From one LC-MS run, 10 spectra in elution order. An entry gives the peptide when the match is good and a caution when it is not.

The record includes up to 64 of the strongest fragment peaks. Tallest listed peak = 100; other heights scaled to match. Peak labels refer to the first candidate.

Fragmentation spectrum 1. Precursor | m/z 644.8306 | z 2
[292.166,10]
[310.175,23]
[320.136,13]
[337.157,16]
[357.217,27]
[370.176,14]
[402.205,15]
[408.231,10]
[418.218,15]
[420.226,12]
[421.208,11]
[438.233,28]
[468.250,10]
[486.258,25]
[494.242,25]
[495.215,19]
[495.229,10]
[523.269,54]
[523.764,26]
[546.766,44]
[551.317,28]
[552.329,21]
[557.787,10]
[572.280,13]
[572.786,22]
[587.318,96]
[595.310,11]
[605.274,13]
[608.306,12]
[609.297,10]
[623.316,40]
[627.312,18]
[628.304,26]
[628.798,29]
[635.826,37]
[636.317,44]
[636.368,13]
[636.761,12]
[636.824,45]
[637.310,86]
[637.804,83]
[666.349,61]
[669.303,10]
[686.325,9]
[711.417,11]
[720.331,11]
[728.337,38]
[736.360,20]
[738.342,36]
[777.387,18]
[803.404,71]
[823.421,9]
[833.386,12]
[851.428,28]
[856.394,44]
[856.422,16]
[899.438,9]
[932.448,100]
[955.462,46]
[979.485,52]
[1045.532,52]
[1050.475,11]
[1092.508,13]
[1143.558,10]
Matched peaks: none
Call: unassigned
Precursor neutral mass: 1287.647 Da

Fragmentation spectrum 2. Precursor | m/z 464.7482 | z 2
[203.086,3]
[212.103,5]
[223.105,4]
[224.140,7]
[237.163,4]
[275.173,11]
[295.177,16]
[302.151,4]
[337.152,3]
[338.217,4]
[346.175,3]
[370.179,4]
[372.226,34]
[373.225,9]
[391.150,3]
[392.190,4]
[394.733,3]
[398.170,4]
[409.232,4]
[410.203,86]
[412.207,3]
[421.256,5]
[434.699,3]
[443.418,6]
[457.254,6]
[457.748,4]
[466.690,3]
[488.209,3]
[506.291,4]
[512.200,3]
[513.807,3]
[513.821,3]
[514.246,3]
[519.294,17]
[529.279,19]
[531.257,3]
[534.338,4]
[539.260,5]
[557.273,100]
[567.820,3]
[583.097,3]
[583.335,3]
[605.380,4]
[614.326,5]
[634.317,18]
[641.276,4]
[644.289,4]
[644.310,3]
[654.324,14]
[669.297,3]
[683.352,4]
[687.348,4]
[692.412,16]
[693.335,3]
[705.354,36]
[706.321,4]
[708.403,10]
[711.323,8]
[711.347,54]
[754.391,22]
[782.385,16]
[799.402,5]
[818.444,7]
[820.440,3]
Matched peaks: none
Call: no confident match
Precursor neutral mass: 927.482 Da

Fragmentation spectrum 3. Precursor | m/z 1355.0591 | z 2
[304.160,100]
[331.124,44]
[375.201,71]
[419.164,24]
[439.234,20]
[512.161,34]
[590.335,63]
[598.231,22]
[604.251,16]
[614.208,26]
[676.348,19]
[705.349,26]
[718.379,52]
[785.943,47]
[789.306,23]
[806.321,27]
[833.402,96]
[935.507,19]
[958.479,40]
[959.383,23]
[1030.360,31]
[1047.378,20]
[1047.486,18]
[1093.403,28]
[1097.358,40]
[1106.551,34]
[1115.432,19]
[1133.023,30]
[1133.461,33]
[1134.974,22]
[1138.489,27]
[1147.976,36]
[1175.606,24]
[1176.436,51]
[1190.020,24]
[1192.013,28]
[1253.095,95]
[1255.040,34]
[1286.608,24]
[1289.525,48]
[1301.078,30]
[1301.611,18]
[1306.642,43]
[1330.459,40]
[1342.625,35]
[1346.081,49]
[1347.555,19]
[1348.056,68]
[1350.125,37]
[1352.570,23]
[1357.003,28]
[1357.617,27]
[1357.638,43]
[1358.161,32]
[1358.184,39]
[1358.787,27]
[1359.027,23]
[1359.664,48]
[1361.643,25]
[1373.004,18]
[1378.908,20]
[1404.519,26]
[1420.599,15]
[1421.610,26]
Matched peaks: none
Call: no reliable match
Precursor neutral mass: 2708.104 Da

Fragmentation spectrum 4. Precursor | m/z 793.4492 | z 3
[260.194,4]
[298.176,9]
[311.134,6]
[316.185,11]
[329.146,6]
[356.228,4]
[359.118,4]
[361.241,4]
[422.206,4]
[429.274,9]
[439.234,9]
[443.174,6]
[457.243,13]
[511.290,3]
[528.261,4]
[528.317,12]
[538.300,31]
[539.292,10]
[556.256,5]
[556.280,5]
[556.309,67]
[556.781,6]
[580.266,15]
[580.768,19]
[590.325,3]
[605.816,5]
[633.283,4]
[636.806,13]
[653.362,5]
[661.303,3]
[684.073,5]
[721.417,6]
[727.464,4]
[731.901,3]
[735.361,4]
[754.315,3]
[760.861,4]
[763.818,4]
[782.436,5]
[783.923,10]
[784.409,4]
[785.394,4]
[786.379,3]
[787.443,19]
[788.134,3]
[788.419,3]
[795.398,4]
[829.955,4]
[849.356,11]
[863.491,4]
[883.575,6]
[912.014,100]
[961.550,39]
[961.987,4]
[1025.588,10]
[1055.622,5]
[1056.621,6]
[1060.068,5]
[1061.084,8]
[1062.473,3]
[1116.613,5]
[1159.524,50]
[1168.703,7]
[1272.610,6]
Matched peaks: 260.194 y2 +LK | 361.241 y3 +T | 727.464 y7 | 883.575 y8 +R | 1055.622 y10 +GD | 528.317 y10²⁺ | 1168.703 y11 +L | 863.491 y16²⁺ | 912.014 y17²⁺ +P | 961.550 y18²⁺ +V | 1025.588 y19²⁺ +K | 329.146 b3 +EAQ | 457.243 b4 +K | 556.309 b5 +V | 653.362 b6 +P | 556.280 b10²⁺ | 605.816 b11²⁺ +V | 1060.068 b20²⁺ | 1116.613 b21²⁺ +L | 311.134 b3-H2O | 439.234 b4-H2O | 538.300 b5-H2O | 787.443 precursor-H2O³⁺ | 356.228 int(QKV) | 556.256 int(PGC(pam)QV) | 556.781 b10²⁺ isotope | 1056.621 y10 isotope
Call: EAQKVPGC(pam)QVVLGDRPVGITLK, 0.70
Precursor neutral mass: 2377.326 Da

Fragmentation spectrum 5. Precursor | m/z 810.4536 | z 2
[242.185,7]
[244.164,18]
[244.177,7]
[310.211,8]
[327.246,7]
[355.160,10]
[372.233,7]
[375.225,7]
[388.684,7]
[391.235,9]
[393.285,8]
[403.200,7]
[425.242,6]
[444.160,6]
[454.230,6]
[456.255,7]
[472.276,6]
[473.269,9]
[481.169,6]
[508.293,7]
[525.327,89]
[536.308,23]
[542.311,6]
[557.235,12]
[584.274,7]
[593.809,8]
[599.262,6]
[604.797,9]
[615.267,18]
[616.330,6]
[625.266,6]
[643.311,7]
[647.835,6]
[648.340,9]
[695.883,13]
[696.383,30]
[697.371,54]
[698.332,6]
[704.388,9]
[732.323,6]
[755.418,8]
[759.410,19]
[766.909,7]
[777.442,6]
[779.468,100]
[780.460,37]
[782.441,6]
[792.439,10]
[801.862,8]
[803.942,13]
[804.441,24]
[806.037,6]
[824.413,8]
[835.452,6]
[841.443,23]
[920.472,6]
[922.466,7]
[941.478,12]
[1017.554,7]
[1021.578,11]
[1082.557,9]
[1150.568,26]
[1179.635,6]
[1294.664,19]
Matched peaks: 244.164 y2 +PK | 472.276 y4 +ID | 779.468 y7 +PPI | 1179.635 y11 | 1294.664 y12 +N(deam) | 647.835 y12²⁺ | 697.371 y13²⁺ +V | 841.443 b8 | 824.413 b8-NH3 | 536.308 int(PPIID) | 648.340 y12²⁺ isotope
Call: LLVN(deam)GTNQPPIIDPK, 0.99
Mass error: -0.2 ppm
Precursor neutral mass: 1618.893 Da

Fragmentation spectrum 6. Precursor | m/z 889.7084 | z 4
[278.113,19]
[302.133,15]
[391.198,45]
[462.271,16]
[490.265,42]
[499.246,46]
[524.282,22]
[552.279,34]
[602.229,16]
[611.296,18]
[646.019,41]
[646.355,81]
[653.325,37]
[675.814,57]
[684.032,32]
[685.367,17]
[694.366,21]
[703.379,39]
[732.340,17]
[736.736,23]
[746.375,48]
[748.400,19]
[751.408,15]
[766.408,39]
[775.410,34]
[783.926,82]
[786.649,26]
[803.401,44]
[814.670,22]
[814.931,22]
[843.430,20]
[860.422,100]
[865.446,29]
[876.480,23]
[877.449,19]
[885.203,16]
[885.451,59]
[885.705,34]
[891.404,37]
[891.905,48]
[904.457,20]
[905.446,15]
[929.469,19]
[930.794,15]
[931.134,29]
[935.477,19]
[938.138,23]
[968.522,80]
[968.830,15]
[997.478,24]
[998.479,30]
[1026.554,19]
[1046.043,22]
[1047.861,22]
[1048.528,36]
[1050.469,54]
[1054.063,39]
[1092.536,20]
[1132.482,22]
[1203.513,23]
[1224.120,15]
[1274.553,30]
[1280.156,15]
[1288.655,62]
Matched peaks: none
Call: no reliable match
Precursor neutral mass: 3554.804 Da

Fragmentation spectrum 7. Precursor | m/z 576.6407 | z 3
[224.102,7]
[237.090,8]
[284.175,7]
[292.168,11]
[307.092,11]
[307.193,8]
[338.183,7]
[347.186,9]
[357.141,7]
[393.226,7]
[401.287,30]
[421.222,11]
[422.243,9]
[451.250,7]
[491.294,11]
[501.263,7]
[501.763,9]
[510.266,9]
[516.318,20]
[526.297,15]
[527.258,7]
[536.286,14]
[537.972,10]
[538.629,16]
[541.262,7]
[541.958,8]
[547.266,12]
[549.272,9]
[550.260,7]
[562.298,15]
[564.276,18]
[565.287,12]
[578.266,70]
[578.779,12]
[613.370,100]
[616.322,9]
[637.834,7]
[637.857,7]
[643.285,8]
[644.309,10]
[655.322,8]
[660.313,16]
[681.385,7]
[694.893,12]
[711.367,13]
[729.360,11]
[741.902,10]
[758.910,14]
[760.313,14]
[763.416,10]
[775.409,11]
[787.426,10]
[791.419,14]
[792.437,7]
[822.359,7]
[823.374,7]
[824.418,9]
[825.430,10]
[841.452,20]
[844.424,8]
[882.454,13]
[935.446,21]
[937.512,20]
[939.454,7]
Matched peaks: none
Call: unassigned
Precursor neutral mass: 1726.900 Da

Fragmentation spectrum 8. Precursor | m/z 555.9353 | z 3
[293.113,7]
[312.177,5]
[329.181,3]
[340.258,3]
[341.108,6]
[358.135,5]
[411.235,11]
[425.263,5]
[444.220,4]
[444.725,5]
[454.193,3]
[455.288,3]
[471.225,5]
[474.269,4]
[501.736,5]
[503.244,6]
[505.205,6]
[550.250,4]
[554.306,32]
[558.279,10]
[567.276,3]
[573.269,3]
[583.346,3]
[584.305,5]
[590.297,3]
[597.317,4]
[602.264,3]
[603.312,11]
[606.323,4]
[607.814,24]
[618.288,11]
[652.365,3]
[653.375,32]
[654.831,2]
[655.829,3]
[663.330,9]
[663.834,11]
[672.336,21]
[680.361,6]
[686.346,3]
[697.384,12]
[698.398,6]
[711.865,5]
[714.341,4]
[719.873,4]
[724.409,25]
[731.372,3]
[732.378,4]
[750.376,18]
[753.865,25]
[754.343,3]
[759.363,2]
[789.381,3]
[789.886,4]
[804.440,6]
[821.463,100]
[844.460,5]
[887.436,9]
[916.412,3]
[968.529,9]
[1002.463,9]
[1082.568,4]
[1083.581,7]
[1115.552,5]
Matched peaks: 474.269 y4 | 603.312 y5 +E | 750.376 y6 +F | 887.436 y7 +H | 444.220 y7²⁺ | 1002.463 y8 +D | 501.736 y8²⁺ | 1115.552 y9 +L | 558.279 y9²⁺ | 607.814 y10²⁺ +V | 672.336 y11²⁺ +E | 753.865 y12²⁺ +Y | 789.381 y13²⁺ +A | 550.250 b5 | 663.330 b6 +L | 732.378 y6-H2O | 444.725 y7²⁺ isotope | 789.886 y13²⁺ isotope
Call: SAYEVLDHFEEAVR with an M+1 precursor, 0.99
Precursor neutral mass: 1664.784 Da (M+1 peak)

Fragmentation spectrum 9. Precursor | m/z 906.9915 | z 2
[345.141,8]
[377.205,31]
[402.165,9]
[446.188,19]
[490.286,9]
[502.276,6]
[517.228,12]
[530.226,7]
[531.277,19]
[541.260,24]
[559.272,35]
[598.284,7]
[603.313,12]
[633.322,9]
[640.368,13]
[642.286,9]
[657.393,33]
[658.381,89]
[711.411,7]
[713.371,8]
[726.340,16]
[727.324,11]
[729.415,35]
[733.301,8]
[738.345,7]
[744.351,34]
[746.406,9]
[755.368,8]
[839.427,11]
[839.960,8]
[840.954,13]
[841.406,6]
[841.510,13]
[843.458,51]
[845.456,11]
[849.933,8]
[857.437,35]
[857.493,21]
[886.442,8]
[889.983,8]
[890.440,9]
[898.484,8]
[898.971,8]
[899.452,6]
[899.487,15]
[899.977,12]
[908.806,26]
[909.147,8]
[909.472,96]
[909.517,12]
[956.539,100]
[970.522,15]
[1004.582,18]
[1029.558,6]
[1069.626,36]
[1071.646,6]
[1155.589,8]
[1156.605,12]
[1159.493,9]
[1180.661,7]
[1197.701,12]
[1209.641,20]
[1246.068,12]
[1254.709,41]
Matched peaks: none
Call: no reliable match
Precursor neutral mass: 1811.968 Da

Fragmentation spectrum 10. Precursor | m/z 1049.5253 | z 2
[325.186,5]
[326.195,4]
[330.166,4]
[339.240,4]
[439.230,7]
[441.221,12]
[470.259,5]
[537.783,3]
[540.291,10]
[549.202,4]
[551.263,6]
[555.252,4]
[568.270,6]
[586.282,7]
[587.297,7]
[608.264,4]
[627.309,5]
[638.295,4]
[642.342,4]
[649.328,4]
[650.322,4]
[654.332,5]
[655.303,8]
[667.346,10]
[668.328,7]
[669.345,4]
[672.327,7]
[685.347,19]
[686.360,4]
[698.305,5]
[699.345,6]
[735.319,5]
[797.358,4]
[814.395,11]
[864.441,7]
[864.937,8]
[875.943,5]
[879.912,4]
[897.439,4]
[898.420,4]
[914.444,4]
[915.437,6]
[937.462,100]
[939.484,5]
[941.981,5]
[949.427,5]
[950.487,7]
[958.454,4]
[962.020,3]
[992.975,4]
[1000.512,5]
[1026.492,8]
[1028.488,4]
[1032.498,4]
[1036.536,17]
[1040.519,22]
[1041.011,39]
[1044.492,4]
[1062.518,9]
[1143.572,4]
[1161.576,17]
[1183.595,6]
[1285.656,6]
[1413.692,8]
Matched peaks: none
Call: none found
Precursor neutral mass: 2097.036 Da

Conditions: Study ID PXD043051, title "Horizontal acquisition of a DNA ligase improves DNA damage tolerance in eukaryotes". The sample originates from Adineta vaga. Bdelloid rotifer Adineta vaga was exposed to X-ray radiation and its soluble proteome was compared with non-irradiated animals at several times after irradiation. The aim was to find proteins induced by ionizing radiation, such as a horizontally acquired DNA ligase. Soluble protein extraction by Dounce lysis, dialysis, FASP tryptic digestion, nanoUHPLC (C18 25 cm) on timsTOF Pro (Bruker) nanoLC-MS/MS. Sample conditions: material: whole animal soluble protein extract. The proteins underwent trypsin digestion. The data come from timsTOF Pro.